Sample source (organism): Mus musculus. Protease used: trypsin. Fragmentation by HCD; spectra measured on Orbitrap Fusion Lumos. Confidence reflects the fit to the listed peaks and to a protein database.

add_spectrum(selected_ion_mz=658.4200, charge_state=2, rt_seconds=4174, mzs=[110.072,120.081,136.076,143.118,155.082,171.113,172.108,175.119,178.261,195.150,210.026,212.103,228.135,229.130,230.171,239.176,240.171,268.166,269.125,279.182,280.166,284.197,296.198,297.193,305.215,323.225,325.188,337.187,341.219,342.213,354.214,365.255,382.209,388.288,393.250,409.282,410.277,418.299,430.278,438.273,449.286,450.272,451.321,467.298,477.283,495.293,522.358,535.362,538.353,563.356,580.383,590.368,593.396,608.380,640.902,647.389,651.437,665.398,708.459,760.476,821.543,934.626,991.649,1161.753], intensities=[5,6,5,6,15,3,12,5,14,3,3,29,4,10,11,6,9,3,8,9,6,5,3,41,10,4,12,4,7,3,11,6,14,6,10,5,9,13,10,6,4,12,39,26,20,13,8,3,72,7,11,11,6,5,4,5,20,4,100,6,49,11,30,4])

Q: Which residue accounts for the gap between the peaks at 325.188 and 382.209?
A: Between the peaks lies a gap of 57.021, matching glycine (G), for which the residue mass is 57.021.

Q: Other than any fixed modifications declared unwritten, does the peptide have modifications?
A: Yes, list a TMTpro tag on K11.

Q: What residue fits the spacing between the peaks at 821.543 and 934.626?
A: The difference is 113.083, which corresponds to leucine or isoleucine (L/I), residue mass 113.084.

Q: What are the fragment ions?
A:
- 708.459: y4
- 538.353: y2
- 821.543: y5
- 297.193: a4
- 451.321: y1
- 991.649: y7
- 212.103: b3
- 467.298: a6
- 651.437: y3
- 477.283: b6-H2O
- 155.082: b2
- 382.209: b5
- 495.293: b6
- 325.188: b4
- 580.383: a7
- 590.368: b7-H2O
- 354.214: a5
- 934.626: y6
- 305.215: whole tag
- 341.219: int. GIGL
- 760.476: b9-H2O
- 143.118: int. GI-CO
- 438.273: int. PGIGL
- 647.389: b8-H2O
- 284.197: int. IGL
- 608.380: b7
- 228.135: int. GIG
- 665.398: b8
- 1161.753: y9
- 171.113: int. GI
- 268.166: int. PGI

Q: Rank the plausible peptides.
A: GPGIGLLGISK[TMTpro]
Confidence: almost certain
Lower-ranked matches: none

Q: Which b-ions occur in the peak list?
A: b2, b3, b4, b5, b6, b7 and b8.

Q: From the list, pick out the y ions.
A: y1, y2, y3, y4, y5, y6, y7 and y9.

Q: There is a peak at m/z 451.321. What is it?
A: The peak at m/z 451.321 comes from y1, that is, the last residue (K), charge 1+.